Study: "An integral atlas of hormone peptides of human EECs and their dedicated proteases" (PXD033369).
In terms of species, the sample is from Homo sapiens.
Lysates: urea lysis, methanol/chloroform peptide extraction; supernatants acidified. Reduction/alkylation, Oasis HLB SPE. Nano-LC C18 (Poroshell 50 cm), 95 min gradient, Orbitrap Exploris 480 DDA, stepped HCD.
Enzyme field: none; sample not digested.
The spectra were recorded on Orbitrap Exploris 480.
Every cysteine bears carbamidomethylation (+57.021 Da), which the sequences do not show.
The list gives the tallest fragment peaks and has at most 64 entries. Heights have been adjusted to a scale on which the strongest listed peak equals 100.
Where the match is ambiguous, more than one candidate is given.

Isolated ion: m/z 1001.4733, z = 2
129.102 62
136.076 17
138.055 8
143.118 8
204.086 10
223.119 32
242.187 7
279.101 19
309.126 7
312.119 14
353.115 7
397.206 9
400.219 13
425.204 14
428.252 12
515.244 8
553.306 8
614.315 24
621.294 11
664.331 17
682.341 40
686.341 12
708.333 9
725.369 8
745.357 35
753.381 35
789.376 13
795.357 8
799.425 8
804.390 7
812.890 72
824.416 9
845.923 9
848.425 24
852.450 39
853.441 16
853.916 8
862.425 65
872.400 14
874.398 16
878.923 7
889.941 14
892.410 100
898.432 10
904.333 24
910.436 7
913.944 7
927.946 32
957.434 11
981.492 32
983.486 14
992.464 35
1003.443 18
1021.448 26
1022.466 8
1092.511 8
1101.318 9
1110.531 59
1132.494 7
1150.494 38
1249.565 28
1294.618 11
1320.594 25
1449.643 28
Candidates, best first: {"[-17.0265]-QAELKEAVEEPSSKDVME": "99%"}
Elemental formula: C84H136N20O34S
Precursor error: +3.6 ppm
Cleavages seen: 15 of 17
Protein match: Chromogranin-A (CHGA, P10645)
Protein positions: 114-131
Neutral mass: 2000.932 Da
Fragment assignments:
y2 279.101
y5 621.294
y7 795.357
y8 892.410
y9 1021.448
y10 1150.494
y11 1249.565
y12 1320.594
y13 1449.643
y14++ 789.376
y15++ 845.923
y16++ 910.436
b3 312.119
b4 425.204
b6 682.341
b7 753.381
b8 852.450
b9 981.492
b10 1110.531
b12 1294.618
b15++ 812.890
b16++ 862.425
b17++ 927.946
y8-H2O 874.398
y9-H2O 1003.443
y10-H2O 1132.494
b6-H2O 664.331
b16-NH3++ 853.916
a4 397.206
parent-H2O++ 992.464
internal-LK 242.187
internal-PSSK 400.219
internal-KEAV 428.252
internal-PSSKD 515.244
internal-PSSKDV 614.315